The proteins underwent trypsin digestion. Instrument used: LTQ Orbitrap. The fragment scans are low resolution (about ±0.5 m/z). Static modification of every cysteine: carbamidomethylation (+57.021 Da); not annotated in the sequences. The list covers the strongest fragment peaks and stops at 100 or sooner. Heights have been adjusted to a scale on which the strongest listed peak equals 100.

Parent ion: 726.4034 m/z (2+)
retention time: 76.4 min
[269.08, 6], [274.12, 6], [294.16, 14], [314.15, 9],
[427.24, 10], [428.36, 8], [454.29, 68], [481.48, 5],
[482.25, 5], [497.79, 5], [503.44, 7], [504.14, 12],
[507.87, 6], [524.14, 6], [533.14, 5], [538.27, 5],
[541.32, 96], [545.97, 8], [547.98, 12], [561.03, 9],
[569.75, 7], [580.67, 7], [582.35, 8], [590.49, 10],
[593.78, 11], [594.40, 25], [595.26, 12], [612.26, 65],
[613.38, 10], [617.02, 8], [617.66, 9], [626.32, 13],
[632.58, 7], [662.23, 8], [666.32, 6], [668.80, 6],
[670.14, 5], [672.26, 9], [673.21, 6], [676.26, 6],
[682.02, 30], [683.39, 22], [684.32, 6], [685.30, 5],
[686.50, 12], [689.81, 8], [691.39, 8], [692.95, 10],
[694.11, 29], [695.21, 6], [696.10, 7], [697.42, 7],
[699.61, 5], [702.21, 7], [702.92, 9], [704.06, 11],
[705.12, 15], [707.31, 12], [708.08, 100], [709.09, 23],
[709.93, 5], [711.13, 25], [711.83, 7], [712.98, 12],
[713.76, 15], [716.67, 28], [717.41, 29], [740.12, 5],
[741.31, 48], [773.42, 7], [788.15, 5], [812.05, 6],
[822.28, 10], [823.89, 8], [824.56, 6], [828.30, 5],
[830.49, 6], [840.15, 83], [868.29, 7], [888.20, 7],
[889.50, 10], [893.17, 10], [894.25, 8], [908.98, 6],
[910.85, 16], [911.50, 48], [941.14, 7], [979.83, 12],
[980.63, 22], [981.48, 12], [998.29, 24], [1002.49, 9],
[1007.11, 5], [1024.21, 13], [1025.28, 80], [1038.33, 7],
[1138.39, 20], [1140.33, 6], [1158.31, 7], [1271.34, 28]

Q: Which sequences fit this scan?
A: SLLINAVEASCIR[Label:13C(6)] - 0.99

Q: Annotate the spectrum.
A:
| m/z | ion |
|---|---|
| 294.16 | y2 |
| 454.29 | y3 |
| 741.31 | y6 |
| 840.15 | y7 |
| 1025.28 | y9 |
| 1138.39 | y10 |
| 569.75 | y10²⁺ |
| 626.32 | y11²⁺ |
| 314.15 | b3 |
| 427.24 | b4 |
| 998.29 | b10 |
| 541.32 | b5 or y4 |
| 594.40 | b6-H2O or y5-H2O |
| 612.26 | y5 or b6 |
| 822.28 | b8-H2O or y7-H2O |
| 911.50 | y8 or b9 |
| 717.41 | p-H2O²⁺ |

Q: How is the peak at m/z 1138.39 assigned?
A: The peak at m/z 1138.39 is the ion y10, which here means the last 10 residues (INAVEASCIR), charge 1+.

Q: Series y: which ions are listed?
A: y2, y3, y6, y7, y9, y10 and y11.

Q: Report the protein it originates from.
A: Pyrroline-5-carboxylate reductase 1, mitochondrial (Pycr1, Q922W5), residues 252 to 264; number of other genes with the same peptide: 1.

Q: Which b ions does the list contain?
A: b3, b4 and b10.